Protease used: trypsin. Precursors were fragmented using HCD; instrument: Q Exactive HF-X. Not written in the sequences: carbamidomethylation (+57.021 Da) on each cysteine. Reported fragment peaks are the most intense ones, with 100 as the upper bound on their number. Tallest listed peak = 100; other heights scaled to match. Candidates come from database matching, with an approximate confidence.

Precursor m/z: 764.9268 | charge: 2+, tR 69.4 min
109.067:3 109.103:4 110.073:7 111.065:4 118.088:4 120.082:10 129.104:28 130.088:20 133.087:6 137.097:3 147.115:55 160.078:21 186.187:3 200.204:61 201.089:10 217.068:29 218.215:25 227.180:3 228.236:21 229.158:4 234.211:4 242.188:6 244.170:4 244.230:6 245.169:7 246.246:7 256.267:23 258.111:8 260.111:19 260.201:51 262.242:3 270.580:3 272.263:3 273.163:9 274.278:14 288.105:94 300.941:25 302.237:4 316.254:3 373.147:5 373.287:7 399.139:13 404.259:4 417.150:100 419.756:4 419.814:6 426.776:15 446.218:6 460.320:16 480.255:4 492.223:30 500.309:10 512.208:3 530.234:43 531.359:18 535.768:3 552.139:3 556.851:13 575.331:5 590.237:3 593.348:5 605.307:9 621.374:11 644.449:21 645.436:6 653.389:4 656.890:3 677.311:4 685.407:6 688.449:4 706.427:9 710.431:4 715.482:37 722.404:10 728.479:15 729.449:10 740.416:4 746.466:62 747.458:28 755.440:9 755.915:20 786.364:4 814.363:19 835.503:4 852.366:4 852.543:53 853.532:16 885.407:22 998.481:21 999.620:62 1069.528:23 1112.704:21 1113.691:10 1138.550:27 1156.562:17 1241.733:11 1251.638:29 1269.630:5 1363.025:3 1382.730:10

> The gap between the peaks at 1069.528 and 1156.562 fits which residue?
Spacing 87.034 -> serine (S), residue mass 87.032.

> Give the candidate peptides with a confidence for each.
(fo)-MGAEIFHALASILK [90%]

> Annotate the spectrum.
- y1 +K, 147.115
- y2 +L, 260.201
- y3 +I, 373.287
- y4 +S, 460.320
- y5 +A, 531.359
- y6 +L, 644.449
- y7 +A, 715.482
- y8 +H, 852.543
- y8^2, 426.776
- y9 +F, 999.620
- y9^2, 500.309
- y10 +I, 1112.704
- y10^2, 556.851
- y11 +E, 1241.733
- y11^2, 621.374
- y12^2 +A, 656.890
- y13^2 +G, 685.407
- b2 +(fo)-MG, 217.068
- b3 +A, 288.105
- b4 +E, 417.150
- b5 +I, 530.234
- b6 +F, 677.311
- b7 +H, 814.363
- b8 +A, 885.407
- b9 +L, 998.481
- b10 +A, 1069.528
- b11 +S, 1156.562
- b13 +IL, 1382.730
- y1-18, 129.104
- y1-17, 130.088
- y2-18, 242.188
- b4-18, 399.139
- b11-18, 1138.550
- b12-18, 1251.638
- a3, 260.111
- precursor-18^2, 755.915
- int. AE, 201.089
- int. IL, 227.180
- int. GAE, 258.111
- immonium H, 110.073
- immonium F, 120.082

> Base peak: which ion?
m/z 417.150 is due to b4, that is, the first 4 residues (MGAE), charge 1+.

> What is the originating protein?
Enolase (eno, A0A1D2K5L8, Brochothrix thermosphacta), residues 181 to 194.

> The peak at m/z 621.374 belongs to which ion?
It is y11^2 at m/z 621.374: the last 11 residues (EIFHALASILK), charge 2+.

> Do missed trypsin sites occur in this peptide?
The peptide contains none.